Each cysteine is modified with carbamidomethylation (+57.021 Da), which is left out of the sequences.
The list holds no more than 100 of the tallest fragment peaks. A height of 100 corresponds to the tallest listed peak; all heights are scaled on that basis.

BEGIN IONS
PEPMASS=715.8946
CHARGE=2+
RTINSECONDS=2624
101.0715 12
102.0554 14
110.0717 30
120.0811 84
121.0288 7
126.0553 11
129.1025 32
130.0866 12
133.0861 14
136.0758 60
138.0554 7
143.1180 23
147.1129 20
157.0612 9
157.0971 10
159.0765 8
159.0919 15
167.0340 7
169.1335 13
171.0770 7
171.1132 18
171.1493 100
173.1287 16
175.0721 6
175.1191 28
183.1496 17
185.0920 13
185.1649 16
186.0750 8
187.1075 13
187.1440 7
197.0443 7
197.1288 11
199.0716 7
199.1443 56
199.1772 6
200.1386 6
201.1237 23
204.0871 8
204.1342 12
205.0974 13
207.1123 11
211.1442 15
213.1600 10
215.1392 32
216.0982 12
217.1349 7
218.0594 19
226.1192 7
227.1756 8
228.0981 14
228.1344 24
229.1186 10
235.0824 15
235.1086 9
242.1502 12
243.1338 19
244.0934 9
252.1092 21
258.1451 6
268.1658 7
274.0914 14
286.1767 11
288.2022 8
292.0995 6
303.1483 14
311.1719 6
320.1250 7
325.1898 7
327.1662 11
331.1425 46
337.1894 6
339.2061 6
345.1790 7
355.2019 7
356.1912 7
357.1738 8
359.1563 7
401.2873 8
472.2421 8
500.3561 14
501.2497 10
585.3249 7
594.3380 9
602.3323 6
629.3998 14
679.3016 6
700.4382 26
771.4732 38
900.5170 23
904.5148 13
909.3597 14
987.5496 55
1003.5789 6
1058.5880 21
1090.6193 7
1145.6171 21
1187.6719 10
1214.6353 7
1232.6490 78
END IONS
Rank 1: VVSSASEAAEVLLR
Match confidence: 0.99
PTMs: none; Elemental formula: C61H107N17O22; Theoretical neutral mass: 1429.7777 Da; Precursor mass error: -2.1 ppm; Explained intensity: 34%; Bonds covered: 12 of 13; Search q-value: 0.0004; Organism: Saccharomyces cerevisiae; Termini: one end was not made by the enzyme; Order not fixed by the main ion series: none
What each peak is: a2 at 171.1493, y12 at 1232.6490, b2 at 199.1443, y9 at 987.5496, y7 at 771.4732, y1 at 175.1191, y6 at 700.4382, y8 at 900.5170, y11 at 1145.6171, y10 at 1058.5880, y4 at 500.3561, y5 at 629.3998, immonium E at 102.0554, b3 at 286.1767, y3 at 401.2873, y2 at 288.2022, b3-H2O at 268.1658, y12-H2O at 1214.6353, internal ASEA at 359.1563, b4-H2O at 355.2019, internal VSSA at 345.1790

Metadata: This one is from Saccharomyces cerevisiae. Sample details: material: affinity-purified protein complexes from cell lysate; medium: YPD rich medium; time: grown to OD600 1.0; extract: anti-FLAG or IgG bead affinity purification, on-bead trypsin digest. The proteins were cleaved with trypsin. Fragmentation was carried out by HCD, with Q Exactive HF as the instrument.